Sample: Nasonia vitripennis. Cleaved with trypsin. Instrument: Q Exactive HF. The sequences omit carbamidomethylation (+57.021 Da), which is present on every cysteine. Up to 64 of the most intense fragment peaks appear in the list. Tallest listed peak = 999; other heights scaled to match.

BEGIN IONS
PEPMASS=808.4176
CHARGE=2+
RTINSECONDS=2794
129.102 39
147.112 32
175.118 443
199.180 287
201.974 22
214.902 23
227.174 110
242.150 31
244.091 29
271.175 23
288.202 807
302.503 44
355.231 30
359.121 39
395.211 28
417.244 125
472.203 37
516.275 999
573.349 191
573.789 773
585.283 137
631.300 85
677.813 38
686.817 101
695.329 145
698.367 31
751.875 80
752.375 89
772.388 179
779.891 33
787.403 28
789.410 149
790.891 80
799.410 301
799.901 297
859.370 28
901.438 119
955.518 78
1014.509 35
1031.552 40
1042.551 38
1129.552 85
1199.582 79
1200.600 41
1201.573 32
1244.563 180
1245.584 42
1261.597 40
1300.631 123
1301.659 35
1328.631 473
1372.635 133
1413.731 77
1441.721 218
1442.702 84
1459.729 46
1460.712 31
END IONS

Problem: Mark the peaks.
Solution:
* 175.118 = y1
* 199.180 = a2
* 227.174 = b2
* 242.150 = internal LQ
* 244.091 = internal QD
* 271.175 = y2-NH3
* 288.202 = y2
* 355.231 = b3
* 359.121 = internal QDD
* 395.211 = y6++
* 417.244 = y3
* 472.203 = internal LQDD
* 516.275 = y8++
* 573.349 = y4
* 573.789 = y9++
* 585.283 = b5
* 631.300 = y10++
* 686.817 = y11-NH3++
* 695.329 = y11++
* 698.367 = b6
* 751.875 = y12++
* 752.375 = y12++ iso1
* 772.388 = y6-NH3
* 789.410 = y6
* 799.410 = prec-H2O++
* 799.901 = prec-NH3++
* 901.438 = y7-NH3
* 1014.509 = y8-NH3
* 1031.552 = y8
* 1129.552 = y9-NH3
* 1199.582 = b10
* 1244.563 = y10-NH3
* 1261.597 = y10
* 1300.631 = a11
* 1328.631 = b11
* 1372.635 = y11-NH3
* 1441.721 = b12

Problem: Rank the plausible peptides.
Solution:
- LLQDDLESERELR: 0.99

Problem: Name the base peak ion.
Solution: m/z 516.275 is y8++: the last 8 residues (LESERELR), charge 2+.

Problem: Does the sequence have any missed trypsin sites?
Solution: Yes; the enzyme missed 1, after R10.